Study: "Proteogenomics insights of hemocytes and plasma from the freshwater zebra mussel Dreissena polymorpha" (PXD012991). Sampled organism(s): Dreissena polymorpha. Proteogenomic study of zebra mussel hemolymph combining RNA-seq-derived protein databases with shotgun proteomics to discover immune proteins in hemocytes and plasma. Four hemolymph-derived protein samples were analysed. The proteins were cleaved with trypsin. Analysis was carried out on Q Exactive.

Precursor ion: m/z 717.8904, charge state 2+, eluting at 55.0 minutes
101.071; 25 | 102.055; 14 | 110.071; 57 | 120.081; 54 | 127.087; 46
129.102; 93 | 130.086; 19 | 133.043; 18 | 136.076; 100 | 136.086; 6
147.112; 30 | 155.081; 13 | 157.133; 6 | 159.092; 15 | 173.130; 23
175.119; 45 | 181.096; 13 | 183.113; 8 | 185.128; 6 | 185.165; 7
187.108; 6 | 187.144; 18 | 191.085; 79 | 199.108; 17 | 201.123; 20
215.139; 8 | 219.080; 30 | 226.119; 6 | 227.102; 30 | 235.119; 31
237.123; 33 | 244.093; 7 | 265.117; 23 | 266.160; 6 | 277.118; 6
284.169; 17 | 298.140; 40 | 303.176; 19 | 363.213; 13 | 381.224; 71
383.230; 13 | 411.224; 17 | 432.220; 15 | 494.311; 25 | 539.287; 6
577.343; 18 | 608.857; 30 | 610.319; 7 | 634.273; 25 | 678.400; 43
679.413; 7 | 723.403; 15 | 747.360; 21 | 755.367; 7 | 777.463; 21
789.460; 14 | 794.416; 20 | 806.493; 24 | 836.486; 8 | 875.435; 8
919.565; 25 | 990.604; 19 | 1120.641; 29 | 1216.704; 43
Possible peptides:
#1 M[+15.9949]APEAIQAILPHK 0.99
Modified residues: oxidation on M1; Chemical formula: C64H107N17O18S; Cleavages seen: 8 of 12; Protein match: Glucose-6-phosphate isomerase (DPMN_173383, A0A9D4E2K9); Taxon: Dreissena polymorpha; Stretches of unproven order: M1-A2, P3-E4, Q7-I9
Marked peaks: y1 147.112; y2 284.169; y3 381.224; y4 494.311; y7 806.493; y8 919.565; y9 990.604; y11 1216.704; y11++ 608.857; b2 219.080; y1-H2O 129.102; y1-NH3 130.086; y2-H2O 266.160; y3-H2O 363.213; y7-NH3 789.460; b2-CH4SO 155.081; a2 191.085; internal APE 298.140; internal PEAI 411.224; internal PEAIQA 610.319; imm. Q 101.071; imm. E 102.055; imm. H 110.071